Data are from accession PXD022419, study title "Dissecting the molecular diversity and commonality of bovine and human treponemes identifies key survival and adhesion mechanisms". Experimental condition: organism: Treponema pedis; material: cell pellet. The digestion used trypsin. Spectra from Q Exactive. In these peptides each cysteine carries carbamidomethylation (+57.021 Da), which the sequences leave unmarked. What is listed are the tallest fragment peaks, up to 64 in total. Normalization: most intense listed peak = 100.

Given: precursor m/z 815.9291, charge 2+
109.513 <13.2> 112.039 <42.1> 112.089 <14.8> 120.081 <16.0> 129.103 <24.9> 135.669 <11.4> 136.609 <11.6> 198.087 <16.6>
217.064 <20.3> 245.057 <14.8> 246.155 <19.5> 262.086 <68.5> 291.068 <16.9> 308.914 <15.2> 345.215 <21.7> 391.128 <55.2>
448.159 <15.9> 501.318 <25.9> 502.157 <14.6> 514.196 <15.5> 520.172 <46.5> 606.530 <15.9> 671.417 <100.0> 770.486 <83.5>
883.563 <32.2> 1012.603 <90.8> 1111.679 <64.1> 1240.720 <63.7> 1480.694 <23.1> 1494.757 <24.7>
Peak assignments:
y1-H2O 129.103
b2-CH4SO 198.087
b2-NH3 245.057
b2 262.086
y3 345.215
b3 391.128
y4 501.318
b4-H2O 502.157
b4 520.172
y6 671.417
y7 770.486
y8 883.563
y9 1012.603
y10 1111.679
y11 1240.720
Candidate: M(+15.99)NEEVEIVGIRPTK (99%)
Mods: oxidation on M1
Calculated monoisotopic mass: 1629.8396 Da
Precursor error: +2.5 ppm
Bond coverage: 9 of 13
Observed mass: 1629.844 Da
Residues whose order the peaks leave open: M1-N2, G9-I10, P12-K14